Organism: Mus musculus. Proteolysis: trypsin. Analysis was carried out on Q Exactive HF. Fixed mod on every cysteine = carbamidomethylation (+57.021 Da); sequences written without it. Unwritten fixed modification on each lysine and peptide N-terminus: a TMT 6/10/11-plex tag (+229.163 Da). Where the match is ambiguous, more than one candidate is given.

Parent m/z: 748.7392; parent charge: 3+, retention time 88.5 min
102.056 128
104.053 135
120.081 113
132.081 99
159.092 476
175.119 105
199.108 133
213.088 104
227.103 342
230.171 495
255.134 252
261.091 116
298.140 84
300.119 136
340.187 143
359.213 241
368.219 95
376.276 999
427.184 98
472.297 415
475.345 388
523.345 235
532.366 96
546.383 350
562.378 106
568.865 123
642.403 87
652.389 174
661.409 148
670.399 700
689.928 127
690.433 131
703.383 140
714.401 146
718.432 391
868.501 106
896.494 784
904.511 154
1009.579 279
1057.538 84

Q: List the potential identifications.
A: ELPTPELMEAWGDAVK
Confidence: secure, 99%

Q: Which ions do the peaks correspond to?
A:
immonium E 102.056
immonium M 104.053
immonium W 159.092
int(PT) 199.108
int(PE) 227.103
tag ion 230.171
int(ME) 261.091
int(PEL) 340.187
b1 359.213
y1 376.276
b2 472.297
y2 475.345
y3 546.383
a4 642.403
b4-H2O 652.389
y4 661.409
b4 670.399
y5 718.432
a6 868.501
b6 896.494
y6 904.511
b7 1009.579

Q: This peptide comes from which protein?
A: Complement component C8 beta chain (C8b, Q8BH35), residues 441 to 456.

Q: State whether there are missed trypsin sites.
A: No missed sites.

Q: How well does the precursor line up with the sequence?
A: m/z (calc) = 748.7377; error = +2.0 ppm.